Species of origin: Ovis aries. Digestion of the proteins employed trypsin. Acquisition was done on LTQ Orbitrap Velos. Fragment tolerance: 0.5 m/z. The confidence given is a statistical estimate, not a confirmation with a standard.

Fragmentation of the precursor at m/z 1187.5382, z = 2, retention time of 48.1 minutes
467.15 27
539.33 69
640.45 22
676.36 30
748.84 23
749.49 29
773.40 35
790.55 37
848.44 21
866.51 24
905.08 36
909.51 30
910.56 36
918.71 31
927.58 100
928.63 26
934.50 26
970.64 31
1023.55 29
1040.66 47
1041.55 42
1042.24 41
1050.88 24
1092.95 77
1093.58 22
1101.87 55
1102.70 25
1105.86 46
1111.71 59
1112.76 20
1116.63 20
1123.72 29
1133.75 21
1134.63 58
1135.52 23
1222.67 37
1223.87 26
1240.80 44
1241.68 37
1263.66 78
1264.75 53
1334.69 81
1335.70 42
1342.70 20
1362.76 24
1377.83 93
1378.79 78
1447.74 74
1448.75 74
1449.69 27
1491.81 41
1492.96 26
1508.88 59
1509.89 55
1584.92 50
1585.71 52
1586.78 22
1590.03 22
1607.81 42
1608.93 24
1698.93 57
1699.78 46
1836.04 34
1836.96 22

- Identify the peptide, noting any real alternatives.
  GDTYAC[+57.0215]VVMHEALHNHYTQK
Conf.: high

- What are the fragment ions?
  927.58 = y7 | 1377.83 = y11 | 1334.69 = b12 | 1378.79 = y11+i | 1263.66 = b11 | 1447.74 = b13 | 1448.75 = b13+i | 539.33 = y4 | 1508.88 = y12 | 1111.71 = y9 | 1134.63 = b10 | 1698.93 = b15 | 1509.89 = y12+i | 1101.87 = y18²⁺ | 1264.75 = b11+i | 1584.92 = b14 | 1040.66 = y8 | 1699.78 = b15+i | 1240.80 = y10 | 1335.70 = b12+i | 1607.81 = y13 | 790.55 = y6 | 1241.68 = y10+i | 1836.04 = b16 | 918.71 = b16²⁺ | 676.36 = y5 | 1023.55 = y8-NH3 | 749.49 = b7-H2O | 928.63 = y7+i | 866.51 = b8 | 1608.93 = y13+i | 1050.88 = b18²⁺ or y17²⁺ | 1135.52 = b10+i | 1836.96 = b16+i | 640.45 = a6 | 848.44 = b8-H2O | 1112.76 = y9+i | 1116.63 = b10-H2O

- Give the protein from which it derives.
  Ig-like domain-containing protein (JEQ12_008123, A0A835ZQF6), residues 171 to 190; number of other genes with the same peptide: 9.